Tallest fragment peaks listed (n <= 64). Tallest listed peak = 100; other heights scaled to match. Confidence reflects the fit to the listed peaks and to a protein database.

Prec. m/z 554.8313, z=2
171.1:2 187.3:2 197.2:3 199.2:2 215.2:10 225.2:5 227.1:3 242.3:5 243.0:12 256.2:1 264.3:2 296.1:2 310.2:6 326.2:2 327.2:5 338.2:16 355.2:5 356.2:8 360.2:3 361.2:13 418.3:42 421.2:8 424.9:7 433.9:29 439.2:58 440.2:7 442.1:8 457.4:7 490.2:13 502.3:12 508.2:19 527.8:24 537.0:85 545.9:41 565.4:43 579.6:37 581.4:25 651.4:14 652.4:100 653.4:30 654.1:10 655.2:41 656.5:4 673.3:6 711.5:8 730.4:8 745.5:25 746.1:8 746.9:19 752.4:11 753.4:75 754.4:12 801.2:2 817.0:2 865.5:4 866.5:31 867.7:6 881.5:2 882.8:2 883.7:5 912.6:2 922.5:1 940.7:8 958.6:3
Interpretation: ELLTSFGPLK[+4.0251]
Confidence in the match: 99%
Lower-ranked matches: nothing close
Modified residues: a SILAC label on K10
Formula: C52H81[2H]4N11O15
Precursor mass error: +0.3 ppm
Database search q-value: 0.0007
Protein match: Splicing factor U2AF 65 kDa subunit (U2AF2, P26368)
Position in protein: 277-286
Taxon: Homo sapiens
Precursor neutral mass: 1107.648 Da
Residues the ladder does not order: none
Annotation: a2 = 215.2 | b2-H2O = 225.2 | b2 = 243.0 | y2 = 264.3 | b3-H2O = 338.2 | b3 = 356.2 | y3 = 361.2 | y4 = 418.3 | y8^2 = 433.9 | b4-H2O = 439.2 | y9^2 = 490.2 | p-H2O^2 = 545.9 | y5 = 565.4 | y6 = 652.4 | y6 iso1 = 653.4 | b6-H2O = 673.3 | b7-H2O = 730.4 | y7 = 753.4 | y7 iso1 = 754.4 | y8 = 866.5 | y8 iso1 = 867.7 | b9 = 958.6

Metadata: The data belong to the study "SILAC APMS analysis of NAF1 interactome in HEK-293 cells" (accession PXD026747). Taxonomy: Homo sapiens. Affinity purification of GFP-tagged H/ACA RNP proteins (NAF1, NHP2, GAR1) from inducible HEK293 cells with SILAC labelling against control cells without the tagged protein. The aim is to map the interactome and the assembly intermediates of box H/ACA RNPs. Sample details: strain: Flp-In T-REx 293; material: cells; time: 3 h induction. Digested with trypsin. The spectra were recorded on LTQ Orbitrap Elite. Fragment masses are of low resolution, good to about 0.5 m/z.